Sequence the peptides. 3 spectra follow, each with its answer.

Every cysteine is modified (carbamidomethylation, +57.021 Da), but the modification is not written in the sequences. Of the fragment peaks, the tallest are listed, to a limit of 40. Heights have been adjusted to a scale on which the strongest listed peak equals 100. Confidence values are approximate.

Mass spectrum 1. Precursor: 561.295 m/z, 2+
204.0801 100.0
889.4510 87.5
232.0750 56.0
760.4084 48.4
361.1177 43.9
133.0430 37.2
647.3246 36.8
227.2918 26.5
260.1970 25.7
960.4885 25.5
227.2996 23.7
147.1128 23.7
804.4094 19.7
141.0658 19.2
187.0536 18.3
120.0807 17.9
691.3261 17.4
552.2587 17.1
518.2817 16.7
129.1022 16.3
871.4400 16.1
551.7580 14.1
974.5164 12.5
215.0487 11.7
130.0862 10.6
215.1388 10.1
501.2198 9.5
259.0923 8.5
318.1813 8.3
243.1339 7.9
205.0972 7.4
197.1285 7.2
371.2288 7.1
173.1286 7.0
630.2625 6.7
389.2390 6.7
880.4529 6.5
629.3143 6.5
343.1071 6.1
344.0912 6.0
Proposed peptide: FGLLDEDGKK (fairly confident, 90%)
Order not fixed by the main ion series: D5-K9
Annotated peaks: 147.1128 y1 | 691.3261 y6 | 804.4094 y7 | 974.5164 y9 | 205.0972 b2 | 318.1813 b3 | 129.1022 y1-H2O | 130.0862 y1-NH3 | 120.0807 imm. F
Apparently also in the isolation window: CAELEEELK [z=2] - 232.0750 b2 | 260.1970 y2 | 361.1177 b3 | 389.2390 y3 | 518.2817 y4 | 647.3246 y5 | 760.4084 y6 | 889.4510 y7 | 960.4885 y8

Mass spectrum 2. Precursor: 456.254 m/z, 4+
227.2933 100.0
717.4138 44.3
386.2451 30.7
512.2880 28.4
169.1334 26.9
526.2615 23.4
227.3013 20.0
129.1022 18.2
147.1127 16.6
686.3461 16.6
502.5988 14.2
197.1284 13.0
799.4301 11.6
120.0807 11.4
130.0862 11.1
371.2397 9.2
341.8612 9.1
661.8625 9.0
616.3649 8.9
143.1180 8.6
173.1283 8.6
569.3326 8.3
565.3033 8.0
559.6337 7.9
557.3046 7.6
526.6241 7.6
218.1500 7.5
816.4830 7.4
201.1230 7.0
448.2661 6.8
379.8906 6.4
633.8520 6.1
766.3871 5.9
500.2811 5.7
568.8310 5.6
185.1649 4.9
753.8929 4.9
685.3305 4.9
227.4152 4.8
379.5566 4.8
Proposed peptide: RTLEGELHDLRGQVAK (confident, 99%)
Source protein: Prelamin-A/C (LMNA, P02545) | Protein's organism: Homo sapiens | Order not fixed by the main ion series: R1-L3, H8-D9, L10-Q13
Annotated peaks: 147.1127 y1 | 218.1500 y2 | 386.2451 y7^2+ | 512.2880 y9^2+ | 341.8612 y9^3+ | 568.8310 y10^2+ | 379.5566 y10^3+ | 661.8625 y12^2+ | 371.2397 b3 | 500.2811 b4 | 557.3046 b5 | 686.3461 b6 | 799.4301 b7 | 526.2615 b9^2+ | 502.5988 b13^3+ | 129.1022 y1-H2O | 130.0862 y1-NH3 | 201.1230 y2-NH3 | 379.8906 y10^3+ M+1

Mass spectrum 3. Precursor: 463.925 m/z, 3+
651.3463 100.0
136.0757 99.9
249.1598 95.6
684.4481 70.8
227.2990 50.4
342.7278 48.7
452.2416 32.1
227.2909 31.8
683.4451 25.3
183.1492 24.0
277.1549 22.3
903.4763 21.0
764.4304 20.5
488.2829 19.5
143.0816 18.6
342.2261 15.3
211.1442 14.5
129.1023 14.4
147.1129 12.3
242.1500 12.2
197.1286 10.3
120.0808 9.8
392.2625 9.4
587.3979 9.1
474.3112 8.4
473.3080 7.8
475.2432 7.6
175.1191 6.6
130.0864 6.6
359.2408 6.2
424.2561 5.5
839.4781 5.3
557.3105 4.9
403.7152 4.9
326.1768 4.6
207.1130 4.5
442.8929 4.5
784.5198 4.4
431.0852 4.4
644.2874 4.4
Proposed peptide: IYPLPHM(ox)YVIK (fairly confident, 90%)
Source protein: Succinate dehydrogenase [ubiquinone] iron-sulfur subunit, mitochondrial (SDHB, P21912) | Protein's organism: Homo sapiens | Order not fixed by the main ion series: I1-Y2, P3-L4, H6-I10
Annotated peaks: 147.1129 y1 | 403.7152 y6^2+ | 903.4763 y7 | 452.2416 y7^2+ | 557.3105 y9^2+ | 277.1549 b2 | 129.1023 y1-H2O | 130.0864 y1-NH3 | 839.4781 y7-CH4SO | 249.1598 a2 | 644.2874 int PHM(ox)YV | 136.0757 imm. Y
Apparently also in the isolation window: YLYEIAR [z=2] - 175.1191 y1 | 359.2408 y3 | 488.2829 y4 | 651.3463 y5 | 764.4304 y6

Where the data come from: The sample was obtained from Homo sapiens. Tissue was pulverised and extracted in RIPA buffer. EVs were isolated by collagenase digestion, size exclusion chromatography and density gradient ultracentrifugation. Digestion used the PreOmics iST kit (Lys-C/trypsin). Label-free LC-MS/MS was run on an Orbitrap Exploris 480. Cleavage enzyme: trypsin. The instrument in this experiment was Orbitrap Exploris 480; ions were fragmented by HCD.